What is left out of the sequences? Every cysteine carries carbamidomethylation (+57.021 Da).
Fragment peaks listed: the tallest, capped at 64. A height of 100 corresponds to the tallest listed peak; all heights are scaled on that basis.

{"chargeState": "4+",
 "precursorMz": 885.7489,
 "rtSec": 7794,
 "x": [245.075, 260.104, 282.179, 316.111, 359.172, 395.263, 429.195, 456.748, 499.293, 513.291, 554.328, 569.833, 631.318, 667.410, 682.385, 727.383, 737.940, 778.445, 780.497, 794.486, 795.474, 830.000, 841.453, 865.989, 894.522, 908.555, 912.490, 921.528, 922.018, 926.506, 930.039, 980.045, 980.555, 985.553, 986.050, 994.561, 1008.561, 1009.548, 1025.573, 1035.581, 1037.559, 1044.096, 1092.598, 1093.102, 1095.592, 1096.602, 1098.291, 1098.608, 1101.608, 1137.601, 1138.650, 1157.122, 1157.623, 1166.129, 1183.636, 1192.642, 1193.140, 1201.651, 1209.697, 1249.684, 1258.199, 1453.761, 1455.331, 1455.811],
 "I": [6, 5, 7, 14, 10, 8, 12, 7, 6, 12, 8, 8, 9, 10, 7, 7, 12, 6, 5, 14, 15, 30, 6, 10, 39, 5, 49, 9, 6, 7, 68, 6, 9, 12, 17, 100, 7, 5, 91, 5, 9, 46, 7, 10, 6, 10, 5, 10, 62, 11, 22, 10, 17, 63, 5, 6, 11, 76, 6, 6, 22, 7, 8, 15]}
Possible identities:
1. VMQSGKPLAIIAEDVEAEALATLVVNRIRGTFK (prob. 90%)
Matched intensity: 83% | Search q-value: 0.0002 | Measured neutral mass: 3538.966 Da | Stretches of unproven order: V1-Q3, S4-K6, P7-L8, A21-K33
Assigned peaks: y13++ = 737.94, y14++ = 794.49, y15++ = 830.00, y16++ = 894.52, y17++ = 930.04, y18++ = 994.56, y19++ = 1044.10, y20++ = 1101.61, y21++ = 1166.13, y22++ = 1201.65, y23++ = 1258.20, b3 = 359.17, b6 = 631.32, b8 = 841.45, b9 = 912.49, b9++ = 456.75, b10 = 1025.57, b10++ = 513.29, b11 = 1138.65, b11++ = 569.83, b12 = 1209.70, b14 = 1453.76, b14++ = 727.38, y17-NH3++ = 921.53, y18-H2O++ = 985.55, y18-NH3++ = 986.05, y19-NH3++ = 1035.58, y20-H2O++ = 1092.60, y20-NH3++ = 1093.10, y21-H2O++ = 1157.12, y21-NH3++ = 1157.62, y22-H2O++ = 1192.64, y22-NH3++ = 1193.14, y23-NH3++ = 1249.68, int ED = 245.08, int MQ = 260.10, int PLA = 282.18, int AED = 316.11, int PLAI = 395.26, int IAED = 429.20

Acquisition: Calculus (<10 mg) decalcified with EDTA (Tryps-IN protocol); EDTA supernatant and washed pellet fractions digested with trypsin and Lys-C, C18 StageTip cleanup; LC-MS/MS on Orbitrap Q Exactive Plus. Sample conditions: organism: Homo sapiens; material: dental calculus (archaeological). Proteolytic enzyme: trypsin. Setup: Q Exactive Plus, HCD.